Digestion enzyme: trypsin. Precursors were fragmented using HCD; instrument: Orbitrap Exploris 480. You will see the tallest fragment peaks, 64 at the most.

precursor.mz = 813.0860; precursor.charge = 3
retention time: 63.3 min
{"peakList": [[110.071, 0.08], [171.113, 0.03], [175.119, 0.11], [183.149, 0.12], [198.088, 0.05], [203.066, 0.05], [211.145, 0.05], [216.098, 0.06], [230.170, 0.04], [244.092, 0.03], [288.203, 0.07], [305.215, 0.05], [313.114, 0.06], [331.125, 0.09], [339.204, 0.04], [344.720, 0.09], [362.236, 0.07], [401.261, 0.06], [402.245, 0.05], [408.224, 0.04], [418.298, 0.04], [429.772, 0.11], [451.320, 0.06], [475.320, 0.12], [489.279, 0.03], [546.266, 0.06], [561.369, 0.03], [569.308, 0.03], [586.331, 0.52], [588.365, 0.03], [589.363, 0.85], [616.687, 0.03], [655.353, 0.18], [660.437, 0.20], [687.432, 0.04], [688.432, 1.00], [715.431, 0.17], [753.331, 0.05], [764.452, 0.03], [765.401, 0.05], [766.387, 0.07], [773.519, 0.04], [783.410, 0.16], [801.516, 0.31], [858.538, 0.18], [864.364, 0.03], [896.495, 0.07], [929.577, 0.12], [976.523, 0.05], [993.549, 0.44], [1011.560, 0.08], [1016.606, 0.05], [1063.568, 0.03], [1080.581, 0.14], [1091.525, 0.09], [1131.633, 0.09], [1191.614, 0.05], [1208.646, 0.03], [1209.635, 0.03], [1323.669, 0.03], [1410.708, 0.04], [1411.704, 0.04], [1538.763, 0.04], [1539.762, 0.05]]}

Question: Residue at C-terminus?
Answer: R, that is, arginine.

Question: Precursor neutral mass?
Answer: Result 2436.236 Da; calc: (m/z − 1.00728) × 3.

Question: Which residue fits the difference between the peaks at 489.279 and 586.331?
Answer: The match is proline (P): gap 97.052, residue mass 97.053.

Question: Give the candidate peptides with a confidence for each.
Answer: [+304.2071]-GLNVIGASDQSPLQS[+79.9663]PSNLR
Estimated confidence: 99%

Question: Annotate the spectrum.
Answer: 175.119 = y(1)+, 288.203 = y(2)+, 402.245 = y(3)+, 489.279 = y(4)+, 586.331 = y(5)+, 753.331 = y(6)+, 1091.525 = y(9)+, 546.266 = y(9)++, 362.236 = b(1)+, 475.320 = b(2)+, 589.363 = b(3)+, 688.432 = b(4)+, 801.516 = b(5)+, 858.538 = b(6)+, 929.577 = b(7)+, 1016.606 = b(8)+, 1131.633 = b(9)+, 569.308 = y(5)-NH3+, 655.353 = y(6)-H3PO4+, 783.410 = y(7)-H3PO4+, 864.364 = y(7)-NH3+, 896.495 = y(8)-H3PO4+, 993.549 = y(9)-H3PO4+, 1080.581 = y(10)-H3PO4+, 1208.646 = y(11)-H3PO4+, 1323.669 = y(12)-H3PO4+, 1410.708 = y(13)-H3PO4+, 1538.763 = y(15)-H3PO4+, 561.369 = a(3)+, 660.437 = a(4)+, 773.519 = a(5)+, 171.113 = int. IG, 183.149 = int. PL-CO, 198.088 = int. QS-H2O, 203.066 = int. SD, 211.145 = int. PL, 216.098 = int. QS, 244.092 = int. DQ, 313.114 = int. SDQ-H2O, 331.125 = int. SDQ, 339.204 = int. PLQ, 305.215 = tag ion, 1411.704 = y(13)-H3PO4+ isotope, 1539.762 = y(15)-H3PO4+ isotope

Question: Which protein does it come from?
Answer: Pleckstrin homology domain-containing family A member 5 (PLEKHA5, Q9HAU0), residues 923 to 942.

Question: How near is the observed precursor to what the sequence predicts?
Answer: Expected m/z 813.0851; deviation +1.1 ppm.